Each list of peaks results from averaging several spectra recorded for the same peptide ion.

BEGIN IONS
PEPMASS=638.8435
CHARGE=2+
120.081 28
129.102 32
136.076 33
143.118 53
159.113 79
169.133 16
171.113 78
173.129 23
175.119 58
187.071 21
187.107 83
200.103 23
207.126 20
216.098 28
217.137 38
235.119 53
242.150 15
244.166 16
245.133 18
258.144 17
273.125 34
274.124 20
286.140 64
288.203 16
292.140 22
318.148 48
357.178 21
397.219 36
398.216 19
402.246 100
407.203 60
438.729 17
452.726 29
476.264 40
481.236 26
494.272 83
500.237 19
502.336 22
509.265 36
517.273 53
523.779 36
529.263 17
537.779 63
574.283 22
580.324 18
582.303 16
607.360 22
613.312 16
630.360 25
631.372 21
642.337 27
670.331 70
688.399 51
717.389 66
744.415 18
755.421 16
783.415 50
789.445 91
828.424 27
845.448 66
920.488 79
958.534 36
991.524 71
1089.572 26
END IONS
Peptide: LGSQFHIPHGLA
Certainty: confident
Calculated mass: 1275.6724 Da
Intensity explained: 28%
Bond coverage: 9 of 11
Organism: Escherichia coli
Residues whose order the peaks leave open: Q4-F5, L11-A12
Annotation:
* 397.22 = y4
* 494.27 = y5
* 607.36 = y6
* 744.42 = y7
* 582.30 = y11^2
* 171.11 = b2
* 258.14 = b3
* 670.33 = b6
* 783.42 = b7
* 509.27 = b9^2
* 537.78 = b10^2
* 242.15 = y3-H2O
* 529.26 = b10-NH3^2
* 143.12 = a2
* 642.34 = a6
* 755.42 = a7
* 292.14 = internal PHG
* 398.22 = internal FHI
* 120.08 = immonium F

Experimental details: Species sampled: Escherichia coli. Ion dissociation was performed by HCD.